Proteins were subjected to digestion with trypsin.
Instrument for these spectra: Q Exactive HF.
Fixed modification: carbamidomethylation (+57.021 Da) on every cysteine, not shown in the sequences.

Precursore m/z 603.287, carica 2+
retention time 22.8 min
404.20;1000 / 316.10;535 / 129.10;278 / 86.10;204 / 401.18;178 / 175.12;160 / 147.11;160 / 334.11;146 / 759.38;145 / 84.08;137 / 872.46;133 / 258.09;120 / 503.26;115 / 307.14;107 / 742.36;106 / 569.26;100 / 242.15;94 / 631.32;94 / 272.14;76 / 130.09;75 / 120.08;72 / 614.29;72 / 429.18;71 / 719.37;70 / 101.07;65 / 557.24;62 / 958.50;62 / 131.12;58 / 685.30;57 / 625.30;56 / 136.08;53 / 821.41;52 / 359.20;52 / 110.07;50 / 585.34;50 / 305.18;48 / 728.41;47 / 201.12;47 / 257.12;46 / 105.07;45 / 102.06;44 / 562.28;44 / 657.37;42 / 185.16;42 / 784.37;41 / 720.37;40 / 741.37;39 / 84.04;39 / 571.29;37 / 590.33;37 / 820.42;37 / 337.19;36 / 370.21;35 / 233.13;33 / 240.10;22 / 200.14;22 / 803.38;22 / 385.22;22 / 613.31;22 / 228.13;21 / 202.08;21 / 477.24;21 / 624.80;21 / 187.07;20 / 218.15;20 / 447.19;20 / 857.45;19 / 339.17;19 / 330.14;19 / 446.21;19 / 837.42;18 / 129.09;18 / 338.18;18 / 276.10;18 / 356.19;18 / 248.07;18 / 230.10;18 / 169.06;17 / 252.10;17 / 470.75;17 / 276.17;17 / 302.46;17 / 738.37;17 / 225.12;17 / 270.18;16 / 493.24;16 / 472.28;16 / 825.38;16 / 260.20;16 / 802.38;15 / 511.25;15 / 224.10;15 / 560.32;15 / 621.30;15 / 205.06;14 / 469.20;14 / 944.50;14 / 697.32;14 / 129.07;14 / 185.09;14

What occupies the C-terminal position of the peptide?
It is lysine (K).

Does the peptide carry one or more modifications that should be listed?
Yes, the peptide is modified: oxidation on M3.

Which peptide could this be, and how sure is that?
EGM[+15.9949]IQQVPCK (99%)

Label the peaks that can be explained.
84.04 is imm E-H2O | 84.08 is imm K-NH3 | 86.10 is imm L/I | 101.07 is imm Q | 102.06 is a(1) | 129.10 is y(1)-H2O | 130.09 is y(1)-NH3 | 147.11 is y(1) | 169.06 is b(2)-H2O | 187.07 is b(2) | 200.14 is QV-CO internal | 205.06 is GM[+15.9949] internal | 228.13 is QV internal | 230.10 is PC-CO internal | 242.15 is IQ internal | 257.12 is QQ internal | 258.09 is PC internal | 307.14 is y(2) | 316.10 is b(3)-H2O | 334.11 is b(3) | 356.19 is QQV internal | 370.21 is IQQ internal | 404.20 is y(3) | 429.18 is b(4)-H2O | 446.21 is GM[+15.9949]IQ internal | 447.19 is b(4) | 503.26 is y(4) | 511.25 is b(5)-CH4SO | 557.24 is b(5)-H2O | 571.29 is parent-CH4SO++ | 614.29 is y(5)-NH3 | 631.32 is y(5) | 685.30 is b(6)-H2O | 738.37 is b(7)-CH4SO | 742.36 is y(6)-NH3 | 759.38 is y(6) | 784.37 is b(7)-H2O | 802.38 is b(7) | 872.46 is y(7)

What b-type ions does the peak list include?
b2, b3, b4 and b7.

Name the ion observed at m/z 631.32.
Ion y(5) is the peak at m/z 631.32: the last 5 residues (QVPCK), charge 1+.